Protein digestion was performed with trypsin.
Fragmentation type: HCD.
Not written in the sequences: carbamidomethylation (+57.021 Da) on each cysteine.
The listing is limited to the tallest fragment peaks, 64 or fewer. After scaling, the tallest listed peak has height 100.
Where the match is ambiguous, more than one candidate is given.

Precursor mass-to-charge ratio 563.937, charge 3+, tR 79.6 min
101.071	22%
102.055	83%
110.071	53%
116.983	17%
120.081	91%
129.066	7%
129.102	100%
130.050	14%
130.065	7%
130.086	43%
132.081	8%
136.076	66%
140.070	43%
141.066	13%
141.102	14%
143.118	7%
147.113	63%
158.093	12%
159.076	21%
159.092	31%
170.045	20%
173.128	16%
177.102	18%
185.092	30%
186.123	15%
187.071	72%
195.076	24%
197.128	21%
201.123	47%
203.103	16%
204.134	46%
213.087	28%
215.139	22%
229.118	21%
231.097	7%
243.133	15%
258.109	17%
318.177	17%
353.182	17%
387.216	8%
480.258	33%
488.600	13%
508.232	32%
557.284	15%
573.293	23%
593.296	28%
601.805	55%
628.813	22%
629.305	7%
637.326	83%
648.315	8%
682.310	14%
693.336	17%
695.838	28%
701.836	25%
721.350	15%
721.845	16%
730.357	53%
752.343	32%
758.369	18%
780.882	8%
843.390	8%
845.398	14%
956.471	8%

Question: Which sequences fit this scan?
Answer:
1) ETGEAGWWRGELNGK, almost certain

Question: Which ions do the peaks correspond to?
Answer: y1-H2O at 129.102, y11++ at 637.326, a1 at 102.055, int(GE) at 187.071, y1 at 147.113, y10++ at 601.805, y13++ at 730.357, y2 at 204.134, y1-NH3 at 130.086, y8++ at 480.258, immonium W at 159.092, y10-NH3++ at 593.296, b2-H2O at 213.087, y9++ at 573.293, int(EL-CO) at 215.139, int(AG-CO) at 101.071, y11-NH3++ at 628.813, int(TG) at 159.076, int(GEA) at 258.109, y3 at 318.177, y12-NH3++ at 693.336, y13-NH3++ at 721.845, a2 at 203.103, int(EL) at 243.133, y13-H2O++ at 721.350, y2-H2O at 186.123, parent++ at 845.398, int(TG-H2O) at 141.066, y14++ at 780.882, y7++ at 387.216, int(AG) at 129.066, b2 at 231.097

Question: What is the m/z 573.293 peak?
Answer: Peak m/z 573.293 -> y9++: the last 9 residues (WWRGELNGK), charge 2+.